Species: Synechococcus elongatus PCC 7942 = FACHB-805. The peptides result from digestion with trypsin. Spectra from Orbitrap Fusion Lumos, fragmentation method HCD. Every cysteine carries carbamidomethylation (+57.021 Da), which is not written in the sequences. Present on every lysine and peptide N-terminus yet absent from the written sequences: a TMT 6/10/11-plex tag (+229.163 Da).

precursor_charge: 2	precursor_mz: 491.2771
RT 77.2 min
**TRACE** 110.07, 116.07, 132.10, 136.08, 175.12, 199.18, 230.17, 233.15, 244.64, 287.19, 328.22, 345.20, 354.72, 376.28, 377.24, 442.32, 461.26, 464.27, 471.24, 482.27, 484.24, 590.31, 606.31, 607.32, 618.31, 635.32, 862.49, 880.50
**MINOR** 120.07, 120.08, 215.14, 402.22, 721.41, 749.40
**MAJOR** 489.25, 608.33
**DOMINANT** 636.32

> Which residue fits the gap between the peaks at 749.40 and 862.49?
The spacing comes out at 113.09. That corresponds to leucine or isoleucine (L/I), residue mass 113.08.

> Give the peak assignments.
[(120.07, "y1"), (233.15, "y2"), (287.19, "b1"), (402.22, "b2"), (489.25, "b3"), (636.32, "b4"), (749.40, "b5"), (862.49, "b6"), (215.14, "y2-H2O"), (328.22, "y3-H2O"), (471.24, "b3-H2O"), (618.31, "b4-H2O"), (461.26, "a3"), (608.33, "a4"), (721.41, "a5"), (482.27, "parent-H2O^2"), (120.08, "imm(F)"), (230.17, "cleaved tag")]

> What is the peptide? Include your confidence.
GDSFILT (0.99)

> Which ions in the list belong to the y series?
y1 and y2.

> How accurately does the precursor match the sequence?
The theoretical m/z is 491.2764, which gives an error of +1.5 ppm.

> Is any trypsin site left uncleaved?
No missed cleavages.